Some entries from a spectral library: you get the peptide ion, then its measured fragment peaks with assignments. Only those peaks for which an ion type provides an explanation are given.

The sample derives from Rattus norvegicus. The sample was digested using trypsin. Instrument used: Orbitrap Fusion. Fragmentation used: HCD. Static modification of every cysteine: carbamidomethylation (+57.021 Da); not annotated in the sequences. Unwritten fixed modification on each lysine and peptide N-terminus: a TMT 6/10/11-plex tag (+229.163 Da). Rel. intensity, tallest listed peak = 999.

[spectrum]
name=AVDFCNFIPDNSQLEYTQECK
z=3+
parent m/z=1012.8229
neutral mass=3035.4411
# Mass | rel. int. | assignment
515.303 | 999 | b3+
936.444 | 653 | b6+
230.170 | 506 | cleaved tag
120.081 | 470 | imm F
1083.512 | 323 | b7+
1055.517 | 313 | a7+
662.371 | 303 | b4+
536.306 | 274 | y2+
822.401 | 250 | b5+
400.276 | 218 | b2+
665.349 | 214 | y3+
794.406 | 182 | a5+
376.276 | 181 | y1+
213.087 | 174 | int PD
327.130 | 172 | int PDN
301.207 | 168 | b1+
908.449 | 144 | a6+
414.162 | 131 | int PDNS
894.455 | 126 | y5+
1057.518 | 123 | y6+
793.407 | 110 | y4+
1186.560 | 70 | y7+
273.212 | 67 | a1+
542.221 | 65 | int PDNSQ
185.092 | 61 | int PD-CO
1196.594 | 60 | b8+
136.076 | 57 | imm Y
275.081 | 57 | int CN
372.281 | 57 | a2+
776.382 | 56 | y4-NH3+
634.377 | 56 | a4+
216.098 | 56 | int SQ
133.043 | 52 | imm C(cam)
1039.514 | 49 | y6-H2O+
647.338 | 48 | y3-H2O+
202.082 | 38 | int NS
1299.645 | 37 | y8+
243.134 | 33 | int LE
422.150 | 29 | int FCN
265.118 | 29 | int YT
330.140 | 27 | int NSQ
230.077 | 25 | int DN
312.130 | 25 | int NSQ-H2O
Est. probability: 99%

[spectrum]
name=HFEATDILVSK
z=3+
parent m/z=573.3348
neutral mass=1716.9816
# Mass | rel. int. | assignment
930.453 | 999 | b6+
463.309 | 877 | y2+
465.730 | 699 | b6++
562.377 | 640 | y3+
322.174 | 388 | b3++
357.693 | 336 | b4++
367.230 | 294 | b1+
376.277 | 281 | y1+
643.341 | 254 | b3+
230.170 | 236 | cleaved tag
456.725 | 232 | b6-H2O++
675.462 | 230 | y4+
399.212 | 217 | b5-H2O++
514.299 | 157 | b2+
1043.537 | 130 | b7+
714.379 | 127 | b4+
120.081 | 103 | imm F
408.217 | 70 | b5++
815.426 | 52 | b5+
912.443 | 47 | b6-H2O+
339.235 | 44 | a1+
257.653 | 36 | b2++
270.109 | 34 | int ATD-H2O
1015.542 | 32 | a7+
615.347 | 32 | a3+
797.416 | 27 | b5-H2O+
1156.620 | 27 | b8+
544.367 | 25 | y3-H2O+
486.304 | 24 | a2+
288.119 | 23 | int ATD
788.546 | 20 | y5+
217.082 | 19 | int TD
277.119 | 18 | int FE
686.383 | 16 | a4+
445.298 | 16 | y2-H2O+
348.688 | 16 | b4-H2O++
Est. probability: 99%

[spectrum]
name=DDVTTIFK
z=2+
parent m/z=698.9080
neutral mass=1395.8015
# Mass | rel. int. | assignment
460.224 | 999 | b2+
230.170 | 653 | cleaved tag
376.276 | 486 | y1+
523.345 | 415 | y2+
761.388 | 336 | b5+
559.293 | 286 | b3+
743.378 | 283 | b5-H2O+
660.341 | 249 | b4+
345.197 | 229 | b1+
838.523 | 178 | y5+
636.429 | 174 | y3+
874.472 | 167 | b6+
737.476 | 144 | y4+
937.592 | 130 | y6+
856.461 | 113 | b6-H2O+
642.330 | 98 | b4-H2O+
733.393 | 97 | a5+
846.477 | 93 | a6+
1021.540 | 80 | b7+
531.298 | 63 | a3+
1052.618 | 61 | y7+
632.346 | 54 | a4+
689.903 | 47 | precursor-H2O++
120.081 | 31 | imm F
Est. probability: 99%

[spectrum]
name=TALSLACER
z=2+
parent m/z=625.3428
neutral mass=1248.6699
# Mass | rel. int. | assignment
602.372 | 999 | b4+
230.170 | 734 | cleaved tag
175.119 | 706 | y1+
715.455 | 588 | b5+
786.492 | 481 | b6+
515.339 | 479 | b3+
402.255 | 466 | b2+
919.466 | 457 | y8+
584.361 | 357 | b4-H2O+
331.218 | 337 | b1+
447.166 | 301 | y3-NH3+
735.345 | 282 | y6+
848.429 | 255 | y7+
303.223 | 227 | a1+
697.445 | 186 | b5-H2O+
290.080 | 177 | int CE
158.092 | 175 | y1-NH3+
687.460 | 156 | a5+
535.229 | 142 | y4+
133.043 | 138 | imm C(cam)
374.261 | 136 | a2+
518.203 | 135 | y4-NH3+
304.162 | 134 | y2+
287.135 | 121 | y2-NH3+
487.345 | 120 | a3+
616.337 | 107 | precursor-H2O++
648.313 | 106 | y5+
272.160 | 104 | int ALS
262.085 | 101 | int CE-CO
574.376 | 89 | a4+
918.528 | 84 | a7+
946.522 | 81 | b7+
232.075 | 80 | int AC
254.150 | 71 | int ALS-H2O
464.192 | 69 | y3+
201.123 | 61 | int LS
718.319 | 55 | y6-NH3+
173.128 | 52 | int LS-CO
Est. probability: 99%

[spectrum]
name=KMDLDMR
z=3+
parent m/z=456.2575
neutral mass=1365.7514
# Mass | rel. int. | assignment
306.160 | 999 | y2+
230.170 | 526 | cleaved tag
417.252 | 397 | b3++
175.119 | 312 | y1+
289.133 | 152 | y2-NH3+
531.307 | 133 | b5++
158.093 | 130 | y1-NH3+
534.271 | 65 | y4+
294.218 | 50 | b1++
247.075 | 31 | int MD
219.080 | 30 | int MD-CO
780.337 | 22 | y6+
288.149 | 20 | y2-H2O+
404.160 | 20 | y3-NH3+
649.298 | 18 | y5+
421.187 | 17 | y3+
157.108 | 17 | y1-H2O+
359.739 | 16 | b2++
833.496 | 15 | b3+
475.186 | 15 | int MDLD
Est. probability: 99%

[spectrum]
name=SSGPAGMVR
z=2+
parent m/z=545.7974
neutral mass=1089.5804
# Mass | rel. int. | assignment
230.170 | 999 | cleaved tag
686.367 | 556 | b6+
175.119 | 515 | y1+
817.407 | 197 | b7+
789.415 | 197 | a7+
461.256 | 181 | b3+
158.092 | 140 | y1-NH3+
317.202 | 114 | b1+
629.346 | 102 | b5+
774.392 | 101 | y8+
289.207 | 88 | a1+
601.351 | 79 | a5+
687.362 | 74 | y7+
757.374 | 69 | y8-NH3+
404.234 | 53 | b2+
630.339 | 49 | y6+
257.161 | 47 | y2-NH3+
Est. probability: 99%